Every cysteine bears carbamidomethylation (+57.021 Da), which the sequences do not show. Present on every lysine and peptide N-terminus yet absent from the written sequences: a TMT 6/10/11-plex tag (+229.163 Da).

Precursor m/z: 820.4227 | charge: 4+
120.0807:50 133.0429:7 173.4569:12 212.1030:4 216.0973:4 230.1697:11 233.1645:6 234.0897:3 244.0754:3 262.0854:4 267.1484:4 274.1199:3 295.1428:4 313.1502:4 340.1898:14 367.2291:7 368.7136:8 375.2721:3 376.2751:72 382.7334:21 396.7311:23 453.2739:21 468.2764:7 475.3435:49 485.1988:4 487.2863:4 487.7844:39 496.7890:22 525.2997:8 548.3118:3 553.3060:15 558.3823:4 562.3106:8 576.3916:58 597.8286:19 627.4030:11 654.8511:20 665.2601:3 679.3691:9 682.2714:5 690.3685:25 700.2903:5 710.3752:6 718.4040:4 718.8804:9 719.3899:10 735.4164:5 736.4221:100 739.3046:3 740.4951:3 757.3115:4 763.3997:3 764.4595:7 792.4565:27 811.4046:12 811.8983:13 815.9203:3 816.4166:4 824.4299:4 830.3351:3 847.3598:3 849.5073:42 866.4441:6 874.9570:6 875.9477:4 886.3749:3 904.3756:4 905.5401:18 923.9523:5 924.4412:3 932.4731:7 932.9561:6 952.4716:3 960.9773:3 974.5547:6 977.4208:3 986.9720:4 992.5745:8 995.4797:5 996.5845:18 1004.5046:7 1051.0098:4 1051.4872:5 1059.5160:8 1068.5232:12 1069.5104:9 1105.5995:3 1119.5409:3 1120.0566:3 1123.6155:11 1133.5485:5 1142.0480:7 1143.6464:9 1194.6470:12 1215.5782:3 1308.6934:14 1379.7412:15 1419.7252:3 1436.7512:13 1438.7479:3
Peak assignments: Imm-F (120.0807), Imm-C(cam) (133.0429), int PN (212.1030), int NT (216.0973), intact tag (230.1697), int CT-CO (234.0897), int CT-H2O (244.0754), int CT (262.0854), int FF-CO (267.1484), int IC (274.1199), int FF (295.1428), int PNT (313.1502), b5++ (340.1898), b1 (367.2291), y4++ (368.7136), y1 (376.2751), b6++ (396.7311), b7++ (453.2739), b2 (468.2764), y2 (475.3435), int PNTN[Deamidated]G (485.1988), b8-H2O++ (487.7844), b8++ (496.7890), b3 (525.2997), b9-H2O++ (553.3060), y3-H2O (558.3823), b9++ (562.3106), y3 (576.3916), b10++ (597.8286), b11++ (654.8511), b5 (679.3691), b12++ (690.3685), b13-NH3++ (710.3752), y4-H2O (718.4040), b13++ (718.8804), y4-NH3 (719.3899), y4 (736.4221), a6 (764.4595), b6 (792.4565), precursor-H2O++++ (815.9203), y12++ (816.4166), b15++ (824.4299), y5 (849.5073), b16-NH3++ (866.4441), b16++ (874.9570), b7 (905.5401), b17-NH3++ (923.9523), b17++ (932.4731), b18-NH3++ (952.4716), b18++ (960.9773), b8-H2O (974.5547), b8 (992.5745), b19-H2O++ (995.4797), y6 (996.5845), b20-H2O++ (1059.5160), b20++ (1068.5232), b9-H2O (1105.5995), b9 (1123.6155), b21-NH3++ (1133.5485), b21++ (1142.0480), y7 (1143.6464), b10 (1194.6470), b22++ (1215.5782), b11 (1308.6934), b12 (1379.7412), b13-NH3 (1419.7252), b13 (1436.7512)
Top candidate: HTGPGILSMANAGPNTN[Deamidated]GSQFFICTVK (98%)
Modified residues: deamidation on N17 | Chemical formula: C138[13C]8H230N36[15N]2O43S2 | Calculated monoisotopic mass: 3277.6629 Da | Share of listed intensity explained: 84% | Cleavages seen: 23 of 26 | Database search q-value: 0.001 | Neutral mass: 3277.662 Da | Residues the ladder does not order: P4-G5, P14-N15, S19-Q20

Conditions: The sample material stems from Arabidopsis thaliana. Recorded for this sample: material: seedling. Proteins were digested with trypsin. Fragmentation: HCD; instrument: Q Exactive.